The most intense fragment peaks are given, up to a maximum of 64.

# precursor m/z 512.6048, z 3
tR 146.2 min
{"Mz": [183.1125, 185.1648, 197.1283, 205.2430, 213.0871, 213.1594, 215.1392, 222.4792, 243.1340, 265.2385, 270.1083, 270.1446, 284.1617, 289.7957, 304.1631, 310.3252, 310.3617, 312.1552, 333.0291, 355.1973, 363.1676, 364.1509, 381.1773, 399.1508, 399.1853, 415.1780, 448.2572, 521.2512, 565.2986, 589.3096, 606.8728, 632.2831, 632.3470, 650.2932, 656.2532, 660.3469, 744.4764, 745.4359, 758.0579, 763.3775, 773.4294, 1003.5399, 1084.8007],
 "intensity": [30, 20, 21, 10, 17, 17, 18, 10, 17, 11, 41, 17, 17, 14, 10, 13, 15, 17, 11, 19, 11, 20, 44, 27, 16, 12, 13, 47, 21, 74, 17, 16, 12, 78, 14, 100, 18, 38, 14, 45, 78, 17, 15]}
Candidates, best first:
  RLFGDAIIESMQR	0.90
PTMs: none; Error: -0.0 ppm; Explained intensity: 47%; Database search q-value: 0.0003; Protein: 3-dehydroquinate synthase (aroB, Q8KCK9); Position in protein: 41-53; Neutral mass: 1534.793 Da; Order not fixed by the main ion series: R1-D5, S10-R13
Explained peaks: 660.3469 [b6], 773.4294 [b7], 650.2932 [y5], 589.3096 [b5], 521.2512 [y4], 763.3775 [y6], 745.4359 [a7], 215.1392 [int IE-CO], 243.1340 [int IE], 632.2831 [y5-H2O]

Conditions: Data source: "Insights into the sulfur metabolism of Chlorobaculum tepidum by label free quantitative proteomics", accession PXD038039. The analysed material came from Chlorobaculum tepidum TLS. Sample conditions: material: whole cell lysate; time: 40 hours post incubation. Protease used: trypsin. Fragmentation = HCD.